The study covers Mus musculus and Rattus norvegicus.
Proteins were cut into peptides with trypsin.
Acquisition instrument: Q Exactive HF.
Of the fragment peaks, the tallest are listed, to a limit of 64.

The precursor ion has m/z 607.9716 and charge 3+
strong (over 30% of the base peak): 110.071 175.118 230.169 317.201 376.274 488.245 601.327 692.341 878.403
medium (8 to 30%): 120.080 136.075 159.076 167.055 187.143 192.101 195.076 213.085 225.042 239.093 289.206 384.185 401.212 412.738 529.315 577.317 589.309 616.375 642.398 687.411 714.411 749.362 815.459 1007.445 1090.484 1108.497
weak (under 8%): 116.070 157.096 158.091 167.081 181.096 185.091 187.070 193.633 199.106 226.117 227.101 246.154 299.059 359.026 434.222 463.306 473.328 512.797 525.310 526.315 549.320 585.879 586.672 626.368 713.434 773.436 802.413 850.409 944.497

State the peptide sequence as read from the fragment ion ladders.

For the precursor at m/z 607.9716 in charge state 3+, the neutral mass is 1820.893 Da.

y ions read from the C-terminal end; the starting point is water plus a proton (19.018):
y1 175.118: +156.100 = R
y3 401.212: +226.094 = perhaps E + P (order unknown)
y4 488.245: +87.033 = S
y5 601.327: +113.082 = L/I
y6 714.411: +113.084 = L/I
y7 815.459: +101.048 = T
y8 944.497: +129.038 = E
Beyond the last y ion, up to the whole peptide (MH+): 877.40 = a gap of unknown composition

We read the b series from the N-terminus, starting from a proton (1.007):
b1 317.201: +316.194 = S with the terminal +229.16
b3 577.317: +260.116 = perhaps L/I + M(+15.99), or P + Y (order unknown)
b4 692.341: +115.024 = D
b5 749.362: +57.021 = G
b6 878.403: +129.041 = E
b7 1007.445: +129.042 = E
b8 1108.497: +101.052 = T

Result: (tmt)-S{260.116}DGEETLLS{226.094}R, incomplete where a mass is shown. L stands for leucine or isoleucine, which have the same mass.

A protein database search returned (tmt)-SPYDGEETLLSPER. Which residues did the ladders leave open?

The gap of 260.116 is PY, calculated 260.116.
The gap of 226.094 is PE, calculated 226.095.
Calculated mass 1820.900 Da; observed 1820.893 Da.

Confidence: 99%
What each peak is: 230.169 is cleaved tag, 601.327 is y(5), 175.118 is y(1), 488.245 is y(4), 692.341 is b(4), 317.201 is b(1), 878.403 is b(6), 136.075 is imm(Y), 749.362 is b(5), 815.459 is y(7), 401.212 is y(3), 384.185 is y(3)-NH3, 1090.484 is b(8)-H2O, 1108.497 is b(8), 577.317 is b(3), 289.206 is a(1), 1007.445 is b(7), 714.411 is y(6), 159.076 is internal GE-CO, 167.081 is internal SP-H2O, 227.101 is internal PE, 944.497 is y(8), 850.409 is a(6), 157.096 is internal SP-CO, 158.091 is y(1)-NH3, 199.106 is internal PE-CO, 187.070 is internal GE, 185.091 is internal SP, 549.320 is a(3)